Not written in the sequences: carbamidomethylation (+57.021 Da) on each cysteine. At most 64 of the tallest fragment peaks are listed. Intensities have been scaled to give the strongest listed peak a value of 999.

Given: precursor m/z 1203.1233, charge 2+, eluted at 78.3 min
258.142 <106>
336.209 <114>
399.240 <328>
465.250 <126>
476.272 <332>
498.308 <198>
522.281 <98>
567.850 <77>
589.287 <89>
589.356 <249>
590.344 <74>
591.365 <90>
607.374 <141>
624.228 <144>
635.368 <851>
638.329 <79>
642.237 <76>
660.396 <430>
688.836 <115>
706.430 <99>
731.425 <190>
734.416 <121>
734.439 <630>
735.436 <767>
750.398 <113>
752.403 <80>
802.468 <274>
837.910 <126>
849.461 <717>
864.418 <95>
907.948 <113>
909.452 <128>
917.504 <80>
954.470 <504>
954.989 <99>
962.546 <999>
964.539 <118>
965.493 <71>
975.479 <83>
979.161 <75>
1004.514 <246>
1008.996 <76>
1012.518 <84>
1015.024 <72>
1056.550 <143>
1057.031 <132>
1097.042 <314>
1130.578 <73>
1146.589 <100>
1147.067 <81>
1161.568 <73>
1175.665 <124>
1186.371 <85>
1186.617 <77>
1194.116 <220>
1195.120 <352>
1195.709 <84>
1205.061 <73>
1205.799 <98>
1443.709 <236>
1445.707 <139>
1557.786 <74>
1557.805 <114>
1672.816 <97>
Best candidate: IVWVHVDLPGQEDDAAALSIEK [0.99]
Mods: none; Elemental formula: C108H169N27O35; Matched intensity: 64%; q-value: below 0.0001; Protein: Uncharacterized protein (XAT740_LOCUS6903, A0A813XVM1); Observed mass: 2404.232 Da; Residues the ladder does not order: P9-Q11, E12-D13, I20-K22
What each peak is:
258.142 <106> y2-H2O
336.209 <114> none
399.240 <328> b3
465.250 <126> int HVDL
476.272 <332> y4
498.308 <198> b4
522.281 <98> int VWVH
567.850 <77> none
589.287 <89> none
589.356 <249> y5
590.344 <74> none
591.365 <90> none
607.374 <141> a5
624.228 <144> none
635.368 <851> b5
638.329 <79> none
642.237 <76> int PGQEDD
660.396 <430> y6
688.836 <115> none
706.430 <99> none
731.425 <190> y7
734.416 <121> none
734.439 <630> b6
735.436 <767> none
750.398 <113> none
752.403 <80> none
802.468 <274> y8
837.910 <126> b15++
849.461 <717> b7
864.418 <95> b16-H2O++
907.948 <113> none
909.452 <128> none
917.504 <80> y9
954.470 <504> y18++
954.989 <99> none
962.546 <999> b8
964.539 <118> none
965.493 <71> b18++
975.479 <83> none
979.161 <75> none
1004.514 <246> none
1008.996 <76> b19++
1012.518 <84> none
1015.024 <72> none
1056.550 <143> b20-H2O++
1057.031 <132> b20-NH3++
1097.042 <314> y20++
1130.578 <73> none
1146.589 <100> y21++
1147.067 <81> none
1161.568 <73> y11
1175.665 <124> none
1186.371 <85> none
1186.617 <77> none
1194.116 <220> prec-H2O++
1195.120 <352> none
1195.709 <84> none
1205.061 <73> none
1205.799 <98> none
1443.709 <236> y14
1445.707 <139> none
1557.786 <74> none
1557.805 <114> none
1672.816 <97> none

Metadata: In terms of species, the sample is from Adineta vaga. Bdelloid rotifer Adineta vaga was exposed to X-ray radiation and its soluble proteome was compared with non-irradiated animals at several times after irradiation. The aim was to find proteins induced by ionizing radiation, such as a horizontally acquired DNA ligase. Recorded for this sample: material: whole animal soluble protein extract. Protein digestion was performed with trypsin. Tandem mass spectra were obtained on timsTOF Pro.